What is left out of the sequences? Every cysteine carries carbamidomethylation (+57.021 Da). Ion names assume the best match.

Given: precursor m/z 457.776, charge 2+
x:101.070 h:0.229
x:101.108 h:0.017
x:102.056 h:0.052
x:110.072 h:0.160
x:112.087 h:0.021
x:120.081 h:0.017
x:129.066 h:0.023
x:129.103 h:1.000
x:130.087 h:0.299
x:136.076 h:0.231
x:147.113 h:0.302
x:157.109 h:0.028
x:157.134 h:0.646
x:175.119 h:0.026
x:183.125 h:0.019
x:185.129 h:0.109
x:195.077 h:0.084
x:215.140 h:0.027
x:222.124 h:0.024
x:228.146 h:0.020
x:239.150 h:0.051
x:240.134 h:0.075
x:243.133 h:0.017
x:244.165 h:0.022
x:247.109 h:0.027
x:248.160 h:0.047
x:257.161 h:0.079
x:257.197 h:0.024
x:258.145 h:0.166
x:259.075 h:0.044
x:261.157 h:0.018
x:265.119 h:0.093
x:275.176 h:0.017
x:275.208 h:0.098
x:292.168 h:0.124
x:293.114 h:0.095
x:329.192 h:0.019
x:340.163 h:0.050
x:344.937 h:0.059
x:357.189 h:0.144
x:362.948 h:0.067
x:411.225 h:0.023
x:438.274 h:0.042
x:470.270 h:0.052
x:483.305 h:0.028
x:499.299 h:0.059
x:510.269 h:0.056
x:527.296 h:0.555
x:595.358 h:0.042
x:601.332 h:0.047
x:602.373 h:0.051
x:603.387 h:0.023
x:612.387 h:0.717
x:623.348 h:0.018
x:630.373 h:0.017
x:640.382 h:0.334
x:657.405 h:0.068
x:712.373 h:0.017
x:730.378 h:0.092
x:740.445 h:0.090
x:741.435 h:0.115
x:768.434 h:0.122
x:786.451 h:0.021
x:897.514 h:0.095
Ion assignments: 147.11 y1 +K; 275.18 y2 +Q; 228.15 b2 +RA; 357.19 b3 +E; 470.27 b4 +I; 527.30 b5 +G; 640.38 b6 +L; 768.43 b7 +Q; 129.10 y1-H2O; 130.09 y1-NH3; 257.16 y2-H2O; 258.15 y2-NH3; 340.16 b3-NH3; 510.27 b5-NH3; 623.35 b6-NH3; 329.19 a3; 499.30 a5; 612.39 a6; 740.45 a7; 101.07 imm Q; 101.11 imm K; 102.06 imm E; 112.09 imm R-NH3
Assignment: RAEIGLQK (confidence 0.99)
Calculated mass: 913.5345 Da
Share of listed intensity explained: 60%
Neutral mass: 913.537 Da
Residues the ladder does not order: R1-A2

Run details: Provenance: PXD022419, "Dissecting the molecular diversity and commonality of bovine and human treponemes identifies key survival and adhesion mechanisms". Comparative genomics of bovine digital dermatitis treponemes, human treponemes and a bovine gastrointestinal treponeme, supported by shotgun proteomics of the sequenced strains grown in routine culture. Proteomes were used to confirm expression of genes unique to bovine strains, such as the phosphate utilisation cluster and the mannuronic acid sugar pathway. Sample details: material: cell pellet. The proteins underwent trypsin digestion. Run on Q Exactive.